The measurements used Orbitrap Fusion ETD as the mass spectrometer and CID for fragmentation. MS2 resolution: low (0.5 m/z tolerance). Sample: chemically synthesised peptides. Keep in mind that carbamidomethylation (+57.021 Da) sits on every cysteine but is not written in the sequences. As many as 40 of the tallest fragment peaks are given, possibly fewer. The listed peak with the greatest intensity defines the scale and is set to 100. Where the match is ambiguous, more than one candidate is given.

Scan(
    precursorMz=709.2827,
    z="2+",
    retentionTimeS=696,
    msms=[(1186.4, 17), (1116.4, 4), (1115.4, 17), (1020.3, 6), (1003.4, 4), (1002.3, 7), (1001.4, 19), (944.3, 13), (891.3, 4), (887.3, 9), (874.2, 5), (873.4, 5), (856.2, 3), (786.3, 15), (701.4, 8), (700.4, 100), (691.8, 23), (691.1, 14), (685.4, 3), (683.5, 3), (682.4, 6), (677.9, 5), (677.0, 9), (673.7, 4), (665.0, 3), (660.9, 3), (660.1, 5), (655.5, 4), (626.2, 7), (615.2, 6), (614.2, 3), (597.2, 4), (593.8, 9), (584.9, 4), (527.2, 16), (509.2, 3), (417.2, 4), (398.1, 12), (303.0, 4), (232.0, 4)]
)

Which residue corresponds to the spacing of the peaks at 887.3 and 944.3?
The gap comes to 57.0. The residue that fits is glycine (G), residue mass 57.0.

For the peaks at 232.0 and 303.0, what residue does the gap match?
Between the peaks lies a gap of 71.0, matching alanine (A), for which the residue mass is 71.0.

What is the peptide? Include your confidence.
ACANGGTCVEGGGAH (confidence 99%)

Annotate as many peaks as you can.
| m/z | ion |
|---|---|
| 398.1 | y5 |
| 527.2 | y6 |
| 626.2 | y7 |
| 786.3 | y8 |
| 887.3 | y9 |
| 944.3 | y10 |
| 1001.4 | y11 |
| 1115.4 | y12 |
| 1186.4 | y13 |
| 593.8 | y13++ |
| 673.7 | y14++ |
| 232.0 | b2 |
| 303.0 | b3 |
| 417.2 | b4 |
| 891.3 | b9 |
| 1020.3 | b10 |
| 509.2 | y6-H2O |
| 614.2 | b7-H2O |
| 615.2 | b7-NH3 |
| 873.4 | b9-H2O |
| 874.2 | b9-NH3 |
| 700.4 | precursor-H2O++ |

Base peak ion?
Assignment for m/z 700.4: precursor-H2O++, i.e. the whole peptide after loss of water.

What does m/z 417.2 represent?
Ion: b4. m/z: 417.2. Corresponds to the first 4 residues (ACAN), charge 1+.